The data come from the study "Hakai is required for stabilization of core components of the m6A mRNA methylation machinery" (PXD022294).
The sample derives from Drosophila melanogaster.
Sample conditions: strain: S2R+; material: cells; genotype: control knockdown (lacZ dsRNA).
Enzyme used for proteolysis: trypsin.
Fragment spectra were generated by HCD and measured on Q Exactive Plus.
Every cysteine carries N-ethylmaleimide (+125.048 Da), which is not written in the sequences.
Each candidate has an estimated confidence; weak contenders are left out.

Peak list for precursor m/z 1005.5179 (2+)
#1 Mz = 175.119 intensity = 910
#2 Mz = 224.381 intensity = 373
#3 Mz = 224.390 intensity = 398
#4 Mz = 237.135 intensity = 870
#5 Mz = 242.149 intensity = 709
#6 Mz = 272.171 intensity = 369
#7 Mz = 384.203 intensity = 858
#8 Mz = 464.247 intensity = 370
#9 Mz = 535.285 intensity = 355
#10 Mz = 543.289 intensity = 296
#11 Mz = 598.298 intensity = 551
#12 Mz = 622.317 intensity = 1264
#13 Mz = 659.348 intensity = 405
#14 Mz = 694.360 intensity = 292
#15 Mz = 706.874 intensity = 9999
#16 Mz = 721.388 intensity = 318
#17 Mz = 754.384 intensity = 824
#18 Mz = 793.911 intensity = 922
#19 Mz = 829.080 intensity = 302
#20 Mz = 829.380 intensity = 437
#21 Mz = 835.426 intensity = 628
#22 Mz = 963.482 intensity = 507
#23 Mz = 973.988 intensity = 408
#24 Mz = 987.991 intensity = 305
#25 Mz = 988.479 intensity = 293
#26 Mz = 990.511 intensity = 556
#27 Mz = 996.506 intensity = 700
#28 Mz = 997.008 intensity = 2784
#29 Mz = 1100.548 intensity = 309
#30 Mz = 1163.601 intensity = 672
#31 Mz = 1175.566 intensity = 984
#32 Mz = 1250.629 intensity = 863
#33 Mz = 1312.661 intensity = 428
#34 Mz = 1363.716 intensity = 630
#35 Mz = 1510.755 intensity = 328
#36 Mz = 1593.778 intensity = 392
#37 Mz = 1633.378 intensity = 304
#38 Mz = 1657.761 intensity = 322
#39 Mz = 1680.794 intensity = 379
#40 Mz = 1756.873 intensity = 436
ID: VHFVDGANFLRPNSPSPR
Probability correct: 90%
Modified residues: none | Formula: C90H136N28O25 | Calculated monoisotopic mass: 2009.0231 Da | Intensity explained: 57% | Backbone bonds with an ion: 8 of 17 | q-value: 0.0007 | Species: Drosophila melanogaster | Precursor neutral mass: 2009.021 Da | Stretches of unproven order: V1-H2, V4-D5, G6-L10, P12-N13, S14-S16
Identified fragments:
#1 Mz = 175.119 intensity = 910 ann = y_1+
#2 Mz = 224.381 intensity = 373 ann = ?
#3 Mz = 224.390 intensity = 398 ann = ?
#4 Mz = 237.135 intensity = 870 ann = b_2+
#5 Mz = 242.149 intensity = 709 ann = ?
#6 Mz = 272.171 intensity = 369 ann = y_2+
#7 Mz = 384.203 intensity = 858 ann = b_3+
#8 Mz = 464.247 intensity = 370 ann = ?
#9 Mz = 535.285 intensity = 355 ann = ?
#10 Mz = 543.289 intensity = 296 ann = y_5+
#11 Mz = 598.298 intensity = 551 ann = b_5+
#12 Mz = 622.317 intensity = 1264 ann = ?
#13 Mz = 659.348 intensity = 405 ann = ?
#14 Mz = 694.360 intensity = 292 ann = ?
#15 Mz = 706.874 intensity = 9999 ann = y_13++
#16 Mz = 721.388 intensity = 318 ann = ?
#17 Mz = 754.384 intensity = 824 ann = y_7+
#18 Mz = 793.911 intensity = 922 ann = ?
#19 Mz = 829.080 intensity = 302 ann = ?
#20 Mz = 829.380 intensity = 437 ann = ?
#21 Mz = 835.426 intensity = 628 ann = ?
#22 Mz = 963.482 intensity = 507 ann = ?
#23 Mz = 973.988 intensity = 408 ann = ?
#24 Mz = 987.991 intensity = 305 ann = ?
#25 Mz = 988.479 intensity = 293 ann = ?
#26 Mz = 990.511 intensity = 556 ann = ?
#27 Mz = 996.506 intensity = 700 ann = prec-H2O++
#28 Mz = 997.008 intensity = 2784 ann = prec-NH3++
#29 Mz = 1100.548 intensity = 309 ann = b_10+
#30 Mz = 1163.601 intensity = 672 ann = ?
#31 Mz = 1175.566 intensity = 984 ann = ?
#32 Mz = 1250.629 intensity = 863 ann = ?
#33 Mz = 1312.661 intensity = 428 ann = ?
#34 Mz = 1363.716 intensity = 630 ann = ?
#35 Mz = 1510.755 intensity = 328 ann = ?
#36 Mz = 1593.778 intensity = 392 ann = ?
#37 Mz = 1633.378 intensity = 304 ann = ?
#38 Mz = 1657.761 intensity = 322 ann = ?
#39 Mz = 1680.794 intensity = 379 ann = ?
#40 Mz = 1756.873 intensity = 436 ann = y_16-NH3+